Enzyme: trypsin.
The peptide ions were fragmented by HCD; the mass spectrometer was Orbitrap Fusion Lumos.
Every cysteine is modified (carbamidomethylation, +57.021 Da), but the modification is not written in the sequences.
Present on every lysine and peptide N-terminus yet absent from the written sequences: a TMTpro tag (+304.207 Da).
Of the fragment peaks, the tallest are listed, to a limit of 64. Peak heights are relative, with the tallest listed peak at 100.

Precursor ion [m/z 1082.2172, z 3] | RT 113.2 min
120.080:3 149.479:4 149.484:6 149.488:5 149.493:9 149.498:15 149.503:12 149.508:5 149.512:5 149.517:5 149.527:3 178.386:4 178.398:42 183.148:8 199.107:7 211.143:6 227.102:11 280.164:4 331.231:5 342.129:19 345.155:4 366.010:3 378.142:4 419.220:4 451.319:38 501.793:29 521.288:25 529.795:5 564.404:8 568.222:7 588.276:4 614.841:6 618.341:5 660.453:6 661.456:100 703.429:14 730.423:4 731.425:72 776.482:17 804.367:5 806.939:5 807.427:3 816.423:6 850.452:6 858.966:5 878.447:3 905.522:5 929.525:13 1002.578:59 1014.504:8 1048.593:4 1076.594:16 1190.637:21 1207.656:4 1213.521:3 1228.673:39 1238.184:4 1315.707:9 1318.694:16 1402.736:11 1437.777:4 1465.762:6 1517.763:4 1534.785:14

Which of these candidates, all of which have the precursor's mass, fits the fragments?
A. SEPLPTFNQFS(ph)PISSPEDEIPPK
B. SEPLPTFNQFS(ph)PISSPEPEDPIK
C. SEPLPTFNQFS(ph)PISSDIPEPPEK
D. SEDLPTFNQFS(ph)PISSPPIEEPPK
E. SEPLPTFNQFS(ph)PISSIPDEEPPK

B, which is SEPLPTFNQFS(ph)PISSPEPEDPIK. Series b and y, matched ions: 16 for A, 21 for B, 14 for C, 2 for D and 14 for E.

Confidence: 99%
Fragment annotation: [(120.080, "imm F"), (183.148, "int. PL-CO"), (199.107, "int. PT"), (211.143, "int. PL"), (227.102, "int. EP"), (331.231, "y3^2"), (342.129, "int. PED"), (378.142, "int. S(ph)PI"), (451.319, "y1"), (501.793, "y6^2"), (521.288, "b2"), (564.404, "y2"), (568.222, "int. PEPED"), (588.276, "int. PTFNQ"), (614.841, "y8^2"), (618.341, "b3"), (661.456, "y3"), (703.429, "a4"), (731.425, "b4"), (776.482, "y4"), (806.939, "y12^2"), (905.522, "y5"), (929.525, "b6"), (1002.578, "y6"), (1048.593, "a7"), (1076.594, "b7"), (1190.637, "b8"), (1228.673, "y8"), (1315.707, "y9"), (1318.694, "b9"), (1402.736, "y10"), (1437.777, "a10"), (1465.762, "b10"), (1534.785, "b11-H3PO4")]